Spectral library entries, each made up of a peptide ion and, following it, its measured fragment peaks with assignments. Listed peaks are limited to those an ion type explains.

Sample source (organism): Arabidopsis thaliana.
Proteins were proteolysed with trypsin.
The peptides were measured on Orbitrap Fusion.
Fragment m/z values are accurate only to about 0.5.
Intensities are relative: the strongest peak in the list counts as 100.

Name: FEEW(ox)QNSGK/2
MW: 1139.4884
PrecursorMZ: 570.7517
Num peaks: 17
129.2 18 y1-H2O
147.2 16 y1
186.2 12 y2-H2O
249.1 100 a2
277.1 71 b2
291.2 17 y3
405.2 24 y4
561.5 53 p-H2O^2
608.4 5 b4
717.3 10 y6-H2O
735.3 41 y6
832.5 5 b6-H2O
846.4 17 y7-H2O
864.4 94 y7
865.4 52 y7 isotope
975.5 9 y8-H2O
993.5 32 y8
Confidence in the match: highly likely, 90%